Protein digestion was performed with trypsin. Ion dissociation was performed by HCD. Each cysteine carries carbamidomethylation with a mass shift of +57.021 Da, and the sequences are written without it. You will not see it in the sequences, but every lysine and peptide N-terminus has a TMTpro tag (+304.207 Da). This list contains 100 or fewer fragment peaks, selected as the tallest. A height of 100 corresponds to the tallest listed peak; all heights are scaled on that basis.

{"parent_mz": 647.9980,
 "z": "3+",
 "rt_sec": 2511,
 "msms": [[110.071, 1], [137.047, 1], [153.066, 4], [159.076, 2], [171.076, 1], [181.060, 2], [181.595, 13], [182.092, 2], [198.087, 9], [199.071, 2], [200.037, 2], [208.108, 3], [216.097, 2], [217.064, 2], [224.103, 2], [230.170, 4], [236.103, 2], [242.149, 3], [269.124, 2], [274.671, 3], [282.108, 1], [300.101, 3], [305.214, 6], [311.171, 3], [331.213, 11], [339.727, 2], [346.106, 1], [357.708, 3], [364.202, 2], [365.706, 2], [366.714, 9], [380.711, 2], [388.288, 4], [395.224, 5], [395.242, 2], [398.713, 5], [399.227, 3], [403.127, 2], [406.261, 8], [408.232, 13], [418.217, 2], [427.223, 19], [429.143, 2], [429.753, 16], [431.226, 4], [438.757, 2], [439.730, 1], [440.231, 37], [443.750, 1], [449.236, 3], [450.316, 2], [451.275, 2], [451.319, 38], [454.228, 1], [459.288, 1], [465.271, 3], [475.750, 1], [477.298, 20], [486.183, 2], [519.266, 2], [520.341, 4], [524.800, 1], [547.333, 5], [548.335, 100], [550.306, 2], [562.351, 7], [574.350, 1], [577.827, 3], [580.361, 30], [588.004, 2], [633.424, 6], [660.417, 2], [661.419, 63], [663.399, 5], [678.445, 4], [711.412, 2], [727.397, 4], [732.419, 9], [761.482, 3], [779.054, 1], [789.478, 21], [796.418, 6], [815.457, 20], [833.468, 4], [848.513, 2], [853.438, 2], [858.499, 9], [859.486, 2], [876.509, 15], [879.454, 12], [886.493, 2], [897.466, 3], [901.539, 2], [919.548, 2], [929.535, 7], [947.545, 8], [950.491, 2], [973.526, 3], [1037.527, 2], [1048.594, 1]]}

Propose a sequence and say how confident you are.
{"TAALQSATS[Phospho]M[Oxidation]EK": 0.99}

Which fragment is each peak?
- y1, 451.32
- y2, 580.36
- y3, 727.40
- y3(2+), 364.20
- b1, 406.26
- b2, 477.30
- b3, 548.34
- b4, 661.42
- b5, 789.48
- b6, 876.51
- b7, 947.55
- b8, 1048.59
- y2-H2O, 562.35
- y3-CH4SO, 663.40
- y4-H3PO4, 796.42
- y4-H3PO4(2+), 398.71
- y5-H3PO4, 897.47
- y5-H3PO4(2+), 449.24
- b2-H2O, 459.29
- b6-H2O, 858.50
- b6-NH3, 859.49
- b7-H2O, 929.54
- a3, 520.34
- a4, 633.42
- a5, 761.48
- a6, 848.51
- a7, 919.55
- SA internal, 159.08
- QS-H2O internal, 198.09
- QS internal, 216.10
- LQ internal, 242.15
- cleaved tag, 305.21

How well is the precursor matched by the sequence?
The calculated m/z equals 647.9998; accordingly, the error equals -2.8 ppm.

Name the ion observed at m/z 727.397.
Identity of m/z 727.397: y3 - the last 3 residues (MEK), charge 1+.

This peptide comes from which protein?
Dystrophin (Dmd, P11531), residues 2062 to 2073.

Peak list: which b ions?
b1, b2, b3, b4, b5, b6, b7 and b8.